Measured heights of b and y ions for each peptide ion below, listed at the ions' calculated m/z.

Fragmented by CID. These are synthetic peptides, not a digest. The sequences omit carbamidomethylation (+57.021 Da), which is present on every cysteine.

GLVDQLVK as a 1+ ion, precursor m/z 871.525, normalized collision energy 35
1) 270.181   10 "b(3)"
2) 359.265   16 "y(3)"
3) 385.208   22 "b(4)"
4) 487.324   42 "y(4)"
5) 513.267   25 "b(5)"
6) 602.351   23 "y(5)"
7) 626.351   100 "b(6)"
8) 701.419   20 "y(6)"
9) 725.419   57 "b(7)"
10) 814.503   6 "y(7)"

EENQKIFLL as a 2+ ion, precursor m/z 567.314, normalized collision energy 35
1) 245.186   54 "y(2)"
2) 259.092   5 "b(2)"
3) 371.690   5 "b(6) 2+"
4) 373.135   3 "b(3)"
5) 392.254   29 "y(3)"
6) 438.271   14 "y(7) 2+"
7) 445.224   11 "b(7) 2+"
8) 501.194   100 "b(4)"
9) 502.792   60 "y(8) 2+"
10) 505.338   13 "y(4)"
11) 629.289   8 "b(5)"
12) 633.433   29 "y(5)"
13) 742.373   27 "b(6)"
14) 761.492   5 "y(6)"
15) 875.535   17 "y(7)"
16) 889.441   48 "b(7)"
17) 1002.525   24 "b(8)"

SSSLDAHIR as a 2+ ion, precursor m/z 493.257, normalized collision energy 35
1) 175.119   17 "y(1)"
2) 248.653   2 "y(4) 2+"
3) 262.103   4 "b(3)"
4) 288.203   20 "y(2)"
5) 306.167   6 "y(5) 2+"
6) 362.709   18 "y(6) 2+"
7) 375.187   3 "b(4)"
8) 406.225   100 "y(7) 2+"
9) 425.262   26 "y(3)"
10) 449.741   22 "y(8) 2+"
11) 496.299   3 "y(4)"
12) 561.251   2 "b(6)"
13) 611.326   80 "y(5)"
14) 698.310   12 "b(7)"
15) 724.410   26 "y(6)"
16) 811.442   41 "y(7)"

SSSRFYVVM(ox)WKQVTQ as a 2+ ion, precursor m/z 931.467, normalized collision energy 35
1) 418.204   6 "b(4)"
2) 475.251   11 "y(4)"
3) 565.273   6 "b(5)"
4) 603.346   17 "y(5)"
5) 728.336   33 "b(6)"
6) 758.374   61 "b(12) 2+"
7) 789.425   28 "y(6)"
8) 800.919   11 "y(12) 2+"
9) 807.909   72 "b(13) 2+"
10) 827.405   100 "b(7)"
11) 844.435   17 "y(13) 2+"
12) 858.432   50 "b(14) 2+"
13) 887.951   11 "y(14) 2+"
14) 1035.529   17 "y(8)"
15) 1073.508   56 "b(9)"
16) 1134.598   6 "y(9)"
17) 1259.588   44 "b(10)"
18) 1387.683   44 "b(11)"